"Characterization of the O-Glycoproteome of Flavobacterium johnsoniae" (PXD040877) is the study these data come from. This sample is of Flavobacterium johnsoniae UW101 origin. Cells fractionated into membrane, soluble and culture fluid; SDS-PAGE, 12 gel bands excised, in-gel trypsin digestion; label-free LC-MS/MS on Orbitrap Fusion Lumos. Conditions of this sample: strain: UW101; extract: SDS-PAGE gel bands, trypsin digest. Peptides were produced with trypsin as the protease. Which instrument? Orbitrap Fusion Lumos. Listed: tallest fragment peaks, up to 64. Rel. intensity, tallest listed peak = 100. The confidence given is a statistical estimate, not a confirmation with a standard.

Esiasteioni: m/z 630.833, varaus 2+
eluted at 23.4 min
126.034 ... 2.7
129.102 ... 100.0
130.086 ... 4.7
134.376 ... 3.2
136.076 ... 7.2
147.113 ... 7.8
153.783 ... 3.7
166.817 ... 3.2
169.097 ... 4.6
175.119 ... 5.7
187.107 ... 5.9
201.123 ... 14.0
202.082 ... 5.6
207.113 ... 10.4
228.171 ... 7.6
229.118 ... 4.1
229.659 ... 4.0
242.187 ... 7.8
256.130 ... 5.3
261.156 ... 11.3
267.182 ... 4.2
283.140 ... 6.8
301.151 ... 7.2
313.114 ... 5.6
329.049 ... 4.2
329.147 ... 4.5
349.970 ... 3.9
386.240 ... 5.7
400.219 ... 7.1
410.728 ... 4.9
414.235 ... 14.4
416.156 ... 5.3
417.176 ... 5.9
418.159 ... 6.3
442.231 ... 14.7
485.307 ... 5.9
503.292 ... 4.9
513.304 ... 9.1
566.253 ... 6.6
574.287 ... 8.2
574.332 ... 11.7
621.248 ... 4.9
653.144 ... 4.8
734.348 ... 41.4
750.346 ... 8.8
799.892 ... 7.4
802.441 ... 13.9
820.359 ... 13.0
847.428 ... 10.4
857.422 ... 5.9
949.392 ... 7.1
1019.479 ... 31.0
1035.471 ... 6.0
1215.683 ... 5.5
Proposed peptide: IKGDIPASW[Dioxidation]NK (prob. 0.90)
Modified residues: dioxidation on W9; Calculated monoisotopic mass: 1259.6510 Da; Matched intensity: 50%; Protein's organism: Flavobacterium johnsoniae
Fragment matches: {"147.113": "y1", "261.156": "y2", "566.253": "y4", "734.348": "y6", "847.428": "y7", "1019.479": "y9", "574.287": "y10++", "242.187": "b2", "414.235": "b4", "129.102": "y1-H2O", "130.086": "y1-NH3", "386.240": "a4", "256.130": "PAS internal", "301.151": "KGD internal"}